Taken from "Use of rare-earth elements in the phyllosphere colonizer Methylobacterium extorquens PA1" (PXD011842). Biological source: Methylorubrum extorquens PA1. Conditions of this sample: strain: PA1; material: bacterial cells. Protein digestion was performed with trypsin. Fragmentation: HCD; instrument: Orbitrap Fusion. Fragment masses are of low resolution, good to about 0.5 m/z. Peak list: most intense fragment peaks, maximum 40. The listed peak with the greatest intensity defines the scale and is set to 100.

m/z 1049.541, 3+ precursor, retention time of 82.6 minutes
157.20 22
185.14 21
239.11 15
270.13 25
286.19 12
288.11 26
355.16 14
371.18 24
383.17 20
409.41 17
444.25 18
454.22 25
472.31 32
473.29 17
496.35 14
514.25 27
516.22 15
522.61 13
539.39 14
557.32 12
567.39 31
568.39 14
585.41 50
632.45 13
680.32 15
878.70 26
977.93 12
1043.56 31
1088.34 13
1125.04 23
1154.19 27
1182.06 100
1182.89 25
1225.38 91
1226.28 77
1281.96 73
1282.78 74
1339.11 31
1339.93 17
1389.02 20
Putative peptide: ALADTIISGGYDITSGGTDNHLMLVDLQKK - good, 90%
Modified residues: none | Theoretical neutral mass: 3145.5965 Da | Matched intensity: 51% | Cleavages seen: 8 of 29 | Source protein: Serine hydroxymethyltransferase (glyA, A9VYW6) | Position in protein: 308-337 | Protein's organism: Methylorubrum extorquens | Observed mass: 3145.601 Da | Order not fixed by the main ion series: A1-L2, A3-D4, Y11-T14, S15-K30
Explained peaks: 157.20 = a2 | 185.14 = b2 | 371.18 = b4 | 444.25 = a5 | 454.22 = b5-H2O | 472.31 = b5 | 557.32 = y15³⁺ or a6 | 567.39 = b6-H2O | 568.39 = b6-H2O isotope | 585.41 = b6 | 878.70 = y16²⁺ | 1125.04 = y20²⁺ | 1182.06 = y22²⁺ | 1225.38 = y23²⁺ | 1281.96 = y24²⁺ | 1389.02 = y26²⁺